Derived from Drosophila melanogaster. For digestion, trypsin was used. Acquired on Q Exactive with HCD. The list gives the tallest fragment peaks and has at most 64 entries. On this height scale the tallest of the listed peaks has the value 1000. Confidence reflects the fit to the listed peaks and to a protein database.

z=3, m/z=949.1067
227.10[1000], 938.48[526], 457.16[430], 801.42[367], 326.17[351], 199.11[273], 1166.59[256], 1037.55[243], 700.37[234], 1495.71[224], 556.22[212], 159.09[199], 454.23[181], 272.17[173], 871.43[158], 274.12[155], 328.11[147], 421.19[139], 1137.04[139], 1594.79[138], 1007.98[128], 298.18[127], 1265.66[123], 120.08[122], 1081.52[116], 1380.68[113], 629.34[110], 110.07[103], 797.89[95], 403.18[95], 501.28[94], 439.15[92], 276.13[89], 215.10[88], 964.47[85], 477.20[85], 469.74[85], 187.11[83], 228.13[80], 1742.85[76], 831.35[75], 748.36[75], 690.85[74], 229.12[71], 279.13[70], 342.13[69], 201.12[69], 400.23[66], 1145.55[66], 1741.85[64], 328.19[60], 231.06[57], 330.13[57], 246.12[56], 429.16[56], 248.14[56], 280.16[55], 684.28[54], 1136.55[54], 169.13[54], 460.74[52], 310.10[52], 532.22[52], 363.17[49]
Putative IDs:
1) DDPEVQFSWFVDDVEVHTAQTQPR - 99%
Mods: none
Elemental formula: C126H181N33O43
Precursor mass error: -0.3 ppm
Explained intensity: 95%
Backbone bonds with an ion: 21 of 23
Fragment ions:
m/z 272.17: y2
m/z 400.23: y3
m/z 501.28: y4
m/z 629.34: y5
m/z 700.37: y6
m/z 801.42: y7
m/z 938.48: y8
m/z 469.74: y8(2+)
m/z 1037.55: y9
m/z 1166.59: y10
m/z 1265.66: y11
m/z 1380.68: y12
m/z 690.85: y12(2+)
m/z 1495.71: y13
m/z 748.36: y13(2+)
m/z 1594.79: y14
m/z 797.89: y14(2+)
m/z 1741.85: y15
m/z 871.43: y15(2+)
m/z 964.47: y16(2+)
m/z 1007.98: y17(2+)
m/z 1081.52: y18(2+)
m/z 1145.55: y19(2+)
m/z 231.06: b2
m/z 328.11: b3
m/z 457.16: b4
m/z 556.22: b5
m/z 684.28: b6
m/z 831.35: b7
m/z 460.74: y8-H2O(2+)
m/z 1136.55: y19-H2O(2+)
m/z 1137.04: y19-NH3(2+)
m/z 310.10: b3-H2O
m/z 439.15: b4-H2O
m/z 187.11: VD-CO internal
m/z 199.11: PE-CO internal
m/z 201.12: EV-CO internal
m/z 215.10: VD internal
m/z 227.10: PE internal
m/z 228.13: VQ internal
m/z 229.12: EV internal
m/z 246.12: SW-CO internal
m/z 248.14: QF-CO internal
m/z 274.12: SW internal
m/z 276.13: QF internal
m/z 326.17: PEV internal
m/z 328.19: VEV internal
m/z 330.13: VDD internal
m/z 342.13: DPE internal
m/z 363.17: QFS internal
m/z 403.18: FSW-H2O internal
m/z 421.19: FSW internal
m/z 454.23: PEVQ internal
m/z 477.20: FVDD internal
m/z 110.07: imm. H
m/z 120.08: imm. F
m/z 159.09: imm. W
m/z 1742.85: y15 13C